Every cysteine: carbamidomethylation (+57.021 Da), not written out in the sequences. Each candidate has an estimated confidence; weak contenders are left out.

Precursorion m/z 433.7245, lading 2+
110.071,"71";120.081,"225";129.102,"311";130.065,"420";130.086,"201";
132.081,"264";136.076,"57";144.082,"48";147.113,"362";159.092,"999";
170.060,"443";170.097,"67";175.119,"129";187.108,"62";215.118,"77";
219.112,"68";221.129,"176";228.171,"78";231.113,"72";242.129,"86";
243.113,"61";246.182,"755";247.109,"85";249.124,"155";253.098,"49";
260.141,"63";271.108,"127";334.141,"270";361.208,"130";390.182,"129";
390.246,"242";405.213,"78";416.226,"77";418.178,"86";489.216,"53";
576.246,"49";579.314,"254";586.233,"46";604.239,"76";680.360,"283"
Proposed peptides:
1. WTFADVK (99%)
Mods: none | Molecular formula: C42H59N9O11 | Theoretical neutral mass: 865.4334 Da | Error: +1.2 ppm | Backbone bonds with an ion: 5 of 6 | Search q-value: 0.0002 | Protein's organism: Mycobacterium tuberculosis | Measured neutral mass: 865.434 Da | Residues the ladder does not order: F3-A4
Fragment annotation:
imm W 159.092
y2 246.182
y1 147.113
y1-H2O 129.102
y6 680.360
int. FAD 334.141
y5 579.314
imm F 120.081
y1-NH3 130.086
int. TF-CO 221.129
int. TF 249.124
y3 361.208
y2-H2O 228.171
int. TF-H2O 231.113
int. FA 219.112
a2 260.141

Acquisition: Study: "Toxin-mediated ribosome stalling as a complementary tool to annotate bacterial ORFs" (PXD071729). The specimen is from Mycobacterium tuberculosis H37Rv. Digestion enzyme: trypsin. Spectra were acquired on Orbitrap Eclipse.